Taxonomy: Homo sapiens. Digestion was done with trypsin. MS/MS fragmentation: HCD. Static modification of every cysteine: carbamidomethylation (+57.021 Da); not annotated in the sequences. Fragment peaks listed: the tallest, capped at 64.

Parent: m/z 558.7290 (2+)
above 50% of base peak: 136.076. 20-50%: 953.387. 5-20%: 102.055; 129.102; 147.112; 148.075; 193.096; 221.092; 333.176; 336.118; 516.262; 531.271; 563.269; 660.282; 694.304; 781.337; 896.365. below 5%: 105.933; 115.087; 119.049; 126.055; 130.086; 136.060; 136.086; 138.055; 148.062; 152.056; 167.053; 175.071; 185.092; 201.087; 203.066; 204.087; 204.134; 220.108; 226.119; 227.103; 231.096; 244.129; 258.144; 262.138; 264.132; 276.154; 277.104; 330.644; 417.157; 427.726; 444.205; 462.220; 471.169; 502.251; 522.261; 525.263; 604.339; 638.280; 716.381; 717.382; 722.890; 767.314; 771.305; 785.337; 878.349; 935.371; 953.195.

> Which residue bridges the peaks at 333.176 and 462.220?
It works out to 129.044, which fits glutamate (E) (residue mass 129.043).

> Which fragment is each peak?
imm E 102.055, y1-H2O 129.102, y1-NH3 130.086, imm Y 136.076, y1 147.112, int(DS-CO) 175.071, a2 193.096, int(EA) 201.087, int(DS) 203.066, b2 221.092, int(TE) 231.096, y2-H2O 244.129, y2 262.138, y3 333.176, b3 336.118, y4-H2O 444.205, y4 462.220, y5 563.269, y6 694.304, y7 781.337, y8-H2O 878.349, y8 896.365, y9-H2O 935.371, y9 953.387

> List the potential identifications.
YGDSMTEADK
Posterior probability: 99%
Other possibilities: nothing close

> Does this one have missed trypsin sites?
No missed sites.

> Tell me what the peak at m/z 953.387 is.
The m/z 953.387 peak is y9, meaning the last 9 residues (GDSMTEADK), charge 1+.